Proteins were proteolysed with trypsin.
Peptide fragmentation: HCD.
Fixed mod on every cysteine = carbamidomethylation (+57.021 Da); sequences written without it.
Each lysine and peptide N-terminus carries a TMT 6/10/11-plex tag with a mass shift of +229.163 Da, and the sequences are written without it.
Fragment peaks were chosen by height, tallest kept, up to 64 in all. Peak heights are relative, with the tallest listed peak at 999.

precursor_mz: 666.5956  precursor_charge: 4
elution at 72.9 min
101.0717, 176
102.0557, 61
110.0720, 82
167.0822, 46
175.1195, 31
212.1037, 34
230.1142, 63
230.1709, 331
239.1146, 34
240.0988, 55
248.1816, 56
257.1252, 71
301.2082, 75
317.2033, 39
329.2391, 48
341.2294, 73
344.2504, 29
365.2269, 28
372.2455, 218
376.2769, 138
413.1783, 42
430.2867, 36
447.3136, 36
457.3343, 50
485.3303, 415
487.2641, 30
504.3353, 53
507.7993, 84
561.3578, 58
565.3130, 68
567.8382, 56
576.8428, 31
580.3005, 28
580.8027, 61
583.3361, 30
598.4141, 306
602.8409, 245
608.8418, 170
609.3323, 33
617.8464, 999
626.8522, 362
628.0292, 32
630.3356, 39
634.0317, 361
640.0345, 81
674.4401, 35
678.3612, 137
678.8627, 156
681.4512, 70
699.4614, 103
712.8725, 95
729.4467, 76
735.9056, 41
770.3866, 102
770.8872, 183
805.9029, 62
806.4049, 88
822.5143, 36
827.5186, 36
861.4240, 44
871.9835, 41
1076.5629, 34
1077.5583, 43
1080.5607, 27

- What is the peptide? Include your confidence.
  1) AALLTQQADS[Phospho]PEDREPQQK (0.99)

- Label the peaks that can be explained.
  376.2769 is y1; 504.3353 is y2; 729.4467 is y4; 365.2269 is y4(2+); 507.7993 is y6(2+); 565.3130 is y7(2+); 678.3612 is y9(2+); 301.2082 is b1; 372.2455 is b2; 485.3303 is b3; 598.4141 is b4; 699.4614 is b5; 827.5186 is b6; 712.8725 is y10-H3PO4(2+); 770.3866 is y11-H3PO4(2+); 805.9029 is y12-H3PO4(2+); 681.4512 is b5-H2O; 344.2504 is a2; 457.3343 is a3; 101.0717 is imm Q; 102.0557 is imm E; 230.1709 is whole tag; 678.8627 is y9(2+) iso1; 770.8872 is y11-H3PO4(2+) iso1; 806.4049 is y12-H3PO4(2+) iso1

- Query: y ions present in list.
  y1, y2, y4, y6, y7 and y9.

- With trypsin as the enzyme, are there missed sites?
  1, C-terminal to R14.

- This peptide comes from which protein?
  Zinc phosphodiesterase ELAC protein 2 (Elac2, Q80Y81), residues 788 to 806.